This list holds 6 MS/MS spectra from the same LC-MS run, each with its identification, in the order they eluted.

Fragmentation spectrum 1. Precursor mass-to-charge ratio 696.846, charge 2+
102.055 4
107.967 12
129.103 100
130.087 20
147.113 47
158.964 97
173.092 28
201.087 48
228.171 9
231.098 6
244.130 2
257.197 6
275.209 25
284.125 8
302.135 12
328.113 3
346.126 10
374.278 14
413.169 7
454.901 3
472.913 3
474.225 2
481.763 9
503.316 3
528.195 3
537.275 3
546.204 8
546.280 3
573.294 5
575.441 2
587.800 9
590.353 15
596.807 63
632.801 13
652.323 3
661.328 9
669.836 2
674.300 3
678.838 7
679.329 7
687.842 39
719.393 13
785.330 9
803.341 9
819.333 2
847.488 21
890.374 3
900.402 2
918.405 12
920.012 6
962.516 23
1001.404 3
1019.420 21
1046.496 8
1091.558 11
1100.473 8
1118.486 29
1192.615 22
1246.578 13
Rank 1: AETEDKESEVKK [confident, 99%]
Elemental formula: C57H97N15O25
Ions assigned: y1 = 147.113, y2 = 275.209, y3 = 374.278, y4 = 503.316, y5 = 590.353, y6 = 719.393, y7 = 847.488, y8 = 962.516, y8++ = 481.763, y9 = 1091.558, y9++ = 546.280, y10 = 1192.615, y10++ = 596.807, y11++ = 661.328, b2 = 201.087, b3 = 302.135, b5 = 546.204, b6 = 674.300, b7 = 803.341, b8 = 890.374, b9 = 1019.420, b10 = 1118.486, b11 = 1246.578, y1-H2O = 129.103, y1-NH3 = 130.087, y2-H2O = 257.197, y9-H2O++ = 537.275, y10-H2O++ = 587.800, y11-H2O++ = 652.323, b3-H2O = 284.125, b4-H2O = 413.169, b5-H2O = 528.195, b7-H2O = 785.330, b9-H2O = 1001.404, b10-H2O = 1100.473, a2 = 173.092, precursor-H2O++ = 687.842, int(VK) = 228.171, int(ET) = 231.098, int(DK) = 244.130, int(TED-H2O) = 328.113, int(TED) = 346.126, E immonium = 102.055

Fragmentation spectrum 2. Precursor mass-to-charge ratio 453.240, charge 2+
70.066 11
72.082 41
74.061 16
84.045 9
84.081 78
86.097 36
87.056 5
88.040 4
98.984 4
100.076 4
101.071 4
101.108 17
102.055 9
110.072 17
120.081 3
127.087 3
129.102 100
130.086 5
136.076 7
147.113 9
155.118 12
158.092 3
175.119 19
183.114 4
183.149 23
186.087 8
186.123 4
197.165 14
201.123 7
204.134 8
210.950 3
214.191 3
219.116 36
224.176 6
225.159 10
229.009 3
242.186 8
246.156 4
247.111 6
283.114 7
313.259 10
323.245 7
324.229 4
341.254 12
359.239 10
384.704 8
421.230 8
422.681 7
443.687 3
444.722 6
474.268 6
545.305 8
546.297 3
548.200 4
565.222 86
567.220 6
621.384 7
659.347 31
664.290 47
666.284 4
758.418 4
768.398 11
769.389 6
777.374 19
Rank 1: KIVPSGC[+45.9877]R [fairly confident, 90%]
Ions assigned: y1 = 175.119, y5 = 565.222, y5++ = 283.114, y6 = 664.290, y7 = 777.374, b2 = 242.186, b3 = 341.254, y1-NH3 = 158.092, y5-NH3 = 548.200, b2-H2O = 224.176, b2-NH3 = 225.159, b3-H2O = 323.245, b3-NH3 = 324.229, a1 = 101.108, a2 = 214.191, a3 = 313.259, precursor-NH3++ = 444.722, P immonium = 70.066, V immonium = 72.082, K-NH3 immonium = 84.081, L/I immonium = 86.097

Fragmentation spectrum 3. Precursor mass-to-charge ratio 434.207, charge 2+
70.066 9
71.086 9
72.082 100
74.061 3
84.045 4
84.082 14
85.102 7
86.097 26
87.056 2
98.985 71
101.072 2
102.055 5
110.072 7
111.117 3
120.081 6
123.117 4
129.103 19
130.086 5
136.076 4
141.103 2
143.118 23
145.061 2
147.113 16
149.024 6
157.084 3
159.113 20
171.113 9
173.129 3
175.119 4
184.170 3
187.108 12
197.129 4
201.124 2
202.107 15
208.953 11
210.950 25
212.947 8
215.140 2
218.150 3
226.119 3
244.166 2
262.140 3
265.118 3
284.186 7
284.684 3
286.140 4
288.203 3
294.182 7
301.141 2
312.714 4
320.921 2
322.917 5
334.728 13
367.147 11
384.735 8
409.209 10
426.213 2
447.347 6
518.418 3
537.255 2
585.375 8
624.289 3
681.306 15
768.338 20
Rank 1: VSGSGIC[+45.9877]AK [fairly confident, 90%]
Ions assigned: y1 = 147.113, y2 = 218.150, y3 = 367.147, y5 = 537.255, y6 = 624.289, y7 = 681.306, y8 = 768.338, b2 = 187.108, y1-H2O = 129.103, y1-NH3 = 130.086, y2-NH3 = 201.124, b3-H2O = 226.119, a2 = 159.113, V immonium = 72.082, K-NH3 immonium = 84.082, L/I immonium = 86.097

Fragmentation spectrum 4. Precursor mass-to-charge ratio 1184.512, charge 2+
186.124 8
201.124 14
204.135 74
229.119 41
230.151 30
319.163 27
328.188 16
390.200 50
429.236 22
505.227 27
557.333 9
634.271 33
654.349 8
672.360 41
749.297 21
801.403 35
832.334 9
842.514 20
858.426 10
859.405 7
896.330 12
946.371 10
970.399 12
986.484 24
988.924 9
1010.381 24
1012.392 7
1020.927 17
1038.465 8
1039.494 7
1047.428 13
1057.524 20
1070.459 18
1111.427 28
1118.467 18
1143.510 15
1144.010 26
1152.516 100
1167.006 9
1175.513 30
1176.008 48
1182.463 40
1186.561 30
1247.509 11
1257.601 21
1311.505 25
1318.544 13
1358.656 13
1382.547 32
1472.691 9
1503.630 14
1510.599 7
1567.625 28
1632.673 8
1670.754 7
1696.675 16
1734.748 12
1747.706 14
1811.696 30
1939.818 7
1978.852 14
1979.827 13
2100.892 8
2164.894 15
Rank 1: VEVTKDEGQAEATNM[Oxidation]DEDADGK [confident, 99%]
Elemental formula: C93H150N26O44S
Ions assigned: y2 = 204.135, y3 = 319.163, y4 = 390.200, y5 = 505.227, y6 = 634.271, y7 = 749.297, y8 = 896.330, y9 = 1010.381, y10 = 1111.427, y11 = 1182.463, y12 = 1311.505, y13 = 1382.547, y14 = 1510.599, y15 = 1567.625, y16 = 1696.675, y17 = 1811.696, y18++ = 970.399, y19++ = 1020.927, y20++ = 1070.459, b2 = 229.119, b3 = 328.188, b4 = 429.236, b5 = 557.333, b6 = 672.360, b7 = 801.403, b8 = 858.426, b9 = 986.484, b10 = 1057.524, b11 = 1186.561, b12 = 1257.601, b13 = 1358.656, b14 = 1472.691, b16 = 1734.748, b20 = 2164.894, y2-H2O = 186.124, y8-CH4SO = 832.334, y10-CH4SO = 1047.428, y11-CH4SO = 1118.467, y12-CH4SO = 1247.509, y13-CH4SO = 1318.544, y15-CH4SO = 1503.630, y16-CH4SO = 1632.673, y17-CH4SO = 1747.706, y19-CH4SO++ = 988.924, y20-CH4SO++ = 1038.465, b6-H2O = 654.349, b16-CH4SO = 1670.754, b20-CH4SO = 2100.892, a2 = 201.124, precursor-CH4SO++ = 1152.516, precursor-H2O++ = 1175.513, precursor-NH3++ = 1176.008, int(TK) = 230.151

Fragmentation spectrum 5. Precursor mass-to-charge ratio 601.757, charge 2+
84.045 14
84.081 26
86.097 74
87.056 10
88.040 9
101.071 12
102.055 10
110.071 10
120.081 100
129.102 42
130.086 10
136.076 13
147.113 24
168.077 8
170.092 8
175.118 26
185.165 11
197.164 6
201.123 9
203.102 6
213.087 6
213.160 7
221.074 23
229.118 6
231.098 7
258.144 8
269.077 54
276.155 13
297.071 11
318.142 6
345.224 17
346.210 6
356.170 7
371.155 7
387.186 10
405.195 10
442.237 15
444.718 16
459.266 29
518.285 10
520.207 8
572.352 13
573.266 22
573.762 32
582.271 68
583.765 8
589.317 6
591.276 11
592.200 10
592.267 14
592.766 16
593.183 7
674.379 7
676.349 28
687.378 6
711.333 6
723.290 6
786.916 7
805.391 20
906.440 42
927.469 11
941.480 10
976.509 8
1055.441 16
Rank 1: FC[+45.9877]TESAIEEK [fairly confident, 90%]
Ions assigned: y1 = 147.113, y2 = 276.155, y3 = 405.195, y4 = 518.285, y5 = 589.317, y6 = 676.349, y7 = 805.391, y8 = 906.440, y9 = 1055.441, b2 = 297.071, y1-H2O = 129.102, y1-NH3 = 130.086, y2-H2O = 258.144, y3-H2O = 387.186, y8-H2O++ = 444.718, a2 = 269.077, int(TE-CO) = 203.102, int(TE-H2O) = 213.087, int(TE) = 231.098, E-H2O immonium = 84.045, K-NH3 immonium = 84.081, L/I immonium = 86.097, E immonium = 102.055, F immonium = 120.081

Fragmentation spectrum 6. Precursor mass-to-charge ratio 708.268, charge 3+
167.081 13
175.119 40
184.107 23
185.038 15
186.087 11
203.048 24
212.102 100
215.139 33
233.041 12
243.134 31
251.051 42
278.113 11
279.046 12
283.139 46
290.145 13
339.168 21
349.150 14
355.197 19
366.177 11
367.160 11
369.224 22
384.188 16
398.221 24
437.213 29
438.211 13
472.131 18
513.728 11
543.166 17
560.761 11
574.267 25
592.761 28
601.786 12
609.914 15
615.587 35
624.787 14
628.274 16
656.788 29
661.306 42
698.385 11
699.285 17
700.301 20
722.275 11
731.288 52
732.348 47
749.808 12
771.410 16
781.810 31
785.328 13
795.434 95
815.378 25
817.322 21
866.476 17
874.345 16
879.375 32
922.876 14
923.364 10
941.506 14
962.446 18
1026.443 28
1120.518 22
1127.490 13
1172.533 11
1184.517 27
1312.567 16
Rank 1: EC[+45.9877]PNATC[+45.9877]GAGTFM[+15.9949]ASHFDR [fairly confident, 90%]
Ions assigned: y1 = 175.119, y2 = 290.145, y3 = 437.213, y4 = 574.267, y5 = 661.306, y6 = 732.348, y7 = 879.375, y8 = 1026.443, y8++ = 513.728, y9 = 1127.490, y10 = 1184.517, y10++ = 592.761, y11++ = 628.274, y12 = 1312.567, y12++ = 656.788, y13++ = 731.288, y14++ = 781.810, y15++ = 817.322, y16++ = 874.345, y17++ = 922.876, y17+++ = 615.587, b2 = 279.046, y7-CH4SO = 815.378, y8-CH4SO = 962.446, y10-CH4SO = 1120.518, y10-CH4SO++ = 560.761, y12-CH4SO++ = 624.787, y13-CH4SO++ = 699.285, y13-H2O++ = 722.275, y14-CH4SO++ = 749.808, y15-CH4SO++ = 785.328, b4-H2O = 472.131, b5-H2O = 543.166, a2 = 251.051, int(PN-CO) = 184.107, int(NA) = 186.087, int(PN) = 212.102, int(PNA) = 283.139, int(PNAT) = 384.188

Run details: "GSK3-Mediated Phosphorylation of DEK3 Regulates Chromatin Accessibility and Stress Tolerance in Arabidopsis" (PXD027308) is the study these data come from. Material from Arabidopsis thaliana was analysed. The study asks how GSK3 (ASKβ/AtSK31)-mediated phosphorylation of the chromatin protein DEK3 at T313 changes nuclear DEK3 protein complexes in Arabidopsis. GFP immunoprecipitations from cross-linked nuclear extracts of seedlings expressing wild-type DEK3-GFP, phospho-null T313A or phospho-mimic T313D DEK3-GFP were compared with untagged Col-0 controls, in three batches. The proteins were cleaved with trypsin. MS/MS on Q Exactive, fragmentation by HCD.